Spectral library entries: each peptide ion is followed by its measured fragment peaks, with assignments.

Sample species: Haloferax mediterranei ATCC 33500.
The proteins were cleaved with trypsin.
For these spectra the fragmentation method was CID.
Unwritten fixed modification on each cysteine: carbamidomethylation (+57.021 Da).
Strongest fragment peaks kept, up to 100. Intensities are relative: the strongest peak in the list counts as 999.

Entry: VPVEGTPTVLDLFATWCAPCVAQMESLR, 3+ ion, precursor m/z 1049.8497
m/z=60.054; y=236
m/z=86.096; y=554; annotation=L/I immonium
m/z=96.919; y=170
m/z=120.079; y=546; annotation=F immonium
m/z=130.064; y=244
m/z=134.999; y=145
m/z=140.065; y=192
m/z=159.091; y=851; annotation=W immonium
m/z=173.089; y=151
m/z=175.118; y=257; annotation=y1
m/z=197.129; y=297; annotation=b2
m/z=214.089; y=155
m/z=226.950; y=192
m/z=239.076; y=182
m/z=258.092; y=479
m/z=288.133; y=261
m/z=295.137; y=168
m/z=357.249; y=146
m/z=375.235; y=474; annotation=y3
m/z=493.116; y=241
m/z=497.788; y=150
m/z=519.201; y=175; annotation=int ATWC
m/z=539.275; y=161
m/z=554.794; y=264
m/z=555.307; y=262
m/z=565.302; y=140; annotation=b6-H2O
m/z=588.284; y=145
m/z=595.791; y=493; annotation=y10^2
m/z=611.322; y=201
m/z=611.857; y=209
m/z=612.338; y=204
m/z=631.309; y=168; annotation=y11^2
m/z=631.811; y=183; annotation=y11^2 13C
m/z=635.318; y=316; annotation=y5
m/z=636.303; y=178
m/z=637.343; y=159
m/z=639.363; y=186
m/z=679.606; y=163
m/z=684.370; y=213
m/z=685.370; y=809
m/z=702.856; y=173
m/z=711.810; y=365
m/z=720.389; y=533
m/z=726.385; y=166
m/z=731.397; y=378
m/z=748.404; y=192
m/z=761.900; y=574
m/z=770.918; y=630
m/z=790.431; y=143
m/z=804.362; y=156; annotation=y13^2
m/z=804.852; y=186
m/z=805.359; y=362
m/z=825.175; y=160
m/z=834.412; y=439; annotation=y7
m/z=845.864; y=157; annotation=y14-H2O^2
m/z=850.442; y=192
m/z=852.963; y=352
m/z=853.947; y=345
m/z=854.885; y=161; annotation=y14^2
m/z=855.443; y=501
m/z=856.379; y=246
m/z=864.446; y=199
m/z=876.954; y=324
m/z=879.610; y=206
m/z=880.469; y=304; annotation=b9
m/z=890.401; y=157; annotation=y15^2
m/z=898.961; y=183
m/z=912.931; y=252
m/z=913.536; y=155
m/z=932.468; y=329
m/z=934.465; y=229
m/z=937.386; y=144
m/z=949.396; y=189
m/z=954.392; y=258
m/z=957.369; y=147
m/z=964.429; y=195
m/z=975.539; y=185; annotation=b10-H2O
m/z=983.108; y=242
m/z=988.142; y=145
m/z=1003.356; y=150
m/z=1009.508; y=188
m/z=1039.124; y=197
m/z=1039.307; y=163
m/z=1052.003; y=250
m/z=1058.556; y=193
m/z=1081.808; y=169
m/z=1093.493; y=142; annotation=y9
m/z=1100.760; y=142
m/z=1108.573; y=177; annotation=b11
m/z=1143.534; y=189
m/z=1177.618; y=144
m/z=1190.561; y=999; annotation=y10
m/z=1192.561; y=221
m/z=1221.658; y=343; annotation=b12
m/z=1233.510; y=171
m/z=1261.601; y=432; annotation=y11
m/z=1263.586; y=158
m/z=1367.620; y=166
m/z=1421.630; y=438; annotation=y12
m/z=1607.704; y=194; annotation=y13
Certainty: firm, 99%

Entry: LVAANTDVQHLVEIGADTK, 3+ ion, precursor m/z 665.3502
m/z=72.080; y=232; annotation=V immonium
m/z=74.058; y=114; annotation=y1^2
m/z=84.042; y=91
m/z=84.080; y=499; annotation=K-NH3 immonium
m/z=86.096; y=349; annotation=L/I immonium
m/z=101.066; y=78
m/z=127.085; y=351
m/z=136.077; y=435
m/z=140.067; y=344
m/z=145.095; y=115
m/z=147.111; y=110; annotation=y1
m/z=183.150; y=238
m/z=185.165; y=999; annotation=a2
m/z=189.137; y=118
m/z=191.054; y=94
m/z=198.122; y=163
m/z=201.118; y=117
m/z=213.083; y=198
m/z=213.160; y=578; annotation=b2
m/z=226.120; y=143
m/z=230.151; y=180; annotation=y2-H2O
m/z=243.109; y=145
m/z=243.141; y=209
m/z=248.161; y=191; annotation=y2
m/z=266.119; y=147
m/z=283.146; y=175
m/z=284.193; y=141; annotation=b3
m/z=288.203; y=169
m/z=301.153; y=90
m/z=331.116; y=161
m/z=332.081; y=122
m/z=333.171; y=151
m/z=343.159; y=78; annotation=int DVQ
m/z=376.137; y=118
m/z=385.253; y=454
m/z=389.188; y=90
m/z=395.202; y=89
m/z=432.246; y=144
m/z=469.186; y=159
m/z=473.271; y=107; annotation=y9^2
m/z=476.679; y=102
m/z=482.242; y=254
m/z=501.227; y=104
m/z=515.289; y=115
m/z=525.264; y=111; annotation=b10^2
m/z=528.319; y=78
m/z=531.158; y=113
m/z=544.692; y=249
m/z=548.316; y=306
m/z=550.297; y=81
m/z=550.737; y=243
m/z=550.852; y=134
m/z=564.286; y=166
m/z=564.796; y=225
m/z=571.793; y=97
m/z=573.810; y=154
m/z=583.355; y=133
m/z=594.304; y=77
m/z=595.267; y=80
m/z=599.306; y=89
m/z=601.729; y=119
m/z=603.317; y=93
m/z=604.321; y=194; annotation=y6
m/z=622.853; y=139
m/z=626.345; y=116
m/z=628.076; y=94
m/z=628.369; y=101
m/z=635.318; y=100
m/z=646.850; y=144; annotation=y12-NH3^2
m/z=649.281; y=202
m/z=650.331; y=110
m/z=651.704; y=97
m/z=659.619; y=110
m/z=667.336; y=105; annotation=b7-H2O
m/z=669.852; y=85
m/z=695.810; y=231
m/z=710.360; y=138
m/z=733.368; y=108; annotation=y7
m/z=742.346; y=72
m/z=759.478; y=107
m/z=789.463; y=185
m/z=789.536; y=87
m/z=790.454; y=82
m/z=793.035; y=258
m/z=808.993; y=115
m/z=820.411; y=196; annotation=y15^2
m/z=820.920; y=265; annotation=y15^2 13C
m/z=846.911; y=104; annotation=y16-H2O^2
m/z=856.442; y=213
m/z=888.434; y=121
m/z=888.875; y=95
m/z=891.453; y=818; annotation=y17^2
m/z=941.478; y=80
m/z=961.564; y=78
m/z=1051.541; y=145
m/z=1073.455; y=178
m/z=1074.375; y=81
m/z=1120.576; y=77
m/z=1171.565; y=119
m/z=1424.745; y=81; annotation=y13
Certainty: good, 90%